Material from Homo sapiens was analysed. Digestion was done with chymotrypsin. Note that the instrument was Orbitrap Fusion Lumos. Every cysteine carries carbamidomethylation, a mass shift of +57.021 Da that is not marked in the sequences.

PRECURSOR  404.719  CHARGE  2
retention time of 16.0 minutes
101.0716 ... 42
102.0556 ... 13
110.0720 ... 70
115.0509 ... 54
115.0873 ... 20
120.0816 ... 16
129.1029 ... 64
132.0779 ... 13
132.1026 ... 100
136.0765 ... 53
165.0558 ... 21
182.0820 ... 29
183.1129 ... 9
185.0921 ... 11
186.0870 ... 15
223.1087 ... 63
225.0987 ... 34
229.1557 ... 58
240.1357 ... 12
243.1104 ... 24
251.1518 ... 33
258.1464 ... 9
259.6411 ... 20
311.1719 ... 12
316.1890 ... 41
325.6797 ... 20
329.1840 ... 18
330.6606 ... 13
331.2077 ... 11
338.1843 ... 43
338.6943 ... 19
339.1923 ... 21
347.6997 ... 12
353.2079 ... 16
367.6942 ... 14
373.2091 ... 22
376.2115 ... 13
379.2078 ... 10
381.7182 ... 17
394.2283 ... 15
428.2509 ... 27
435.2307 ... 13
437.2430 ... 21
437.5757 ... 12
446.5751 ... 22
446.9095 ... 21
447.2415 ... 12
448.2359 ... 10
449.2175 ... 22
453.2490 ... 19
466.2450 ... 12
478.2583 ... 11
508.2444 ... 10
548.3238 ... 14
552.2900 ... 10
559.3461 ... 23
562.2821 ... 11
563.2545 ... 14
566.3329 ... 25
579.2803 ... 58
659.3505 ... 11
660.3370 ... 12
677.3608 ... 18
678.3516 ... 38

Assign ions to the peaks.
132.10 (y1+ +L); 229.16 (y2+ +P); 316.19 (y3+ +S); 453.25 (y4+ +H); 566.33 (y5+ +L); 347.70 (y6++ +Q); 376.21 (y7++ +G); 115.05 (b2+ +GG); 243.11 (b3+ +Q); 548.32 (y5-H2O+); 677.36 (y6-NH3+); 338.69 (y6-H2O++); 367.69 (y7-NH3++); 225.10 (b3-H2O+); 338.18 (b4-H2O+); 562.28 (b6-H2O+); 330.66 (b7-NH3++); 466.25 (internal QLHS); 101.07 (Q immonium); 110.07 (H immonium)

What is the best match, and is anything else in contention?
- GGQLHSPL (secure, 99%)

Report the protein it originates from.
Protein FAM209A (FAM209A, Q5JX71), residues 92 to 99.

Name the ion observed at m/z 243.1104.
m/z 243.1104 is assigned as b3+, that is, the first 3 residues (GGQ), charge 1+.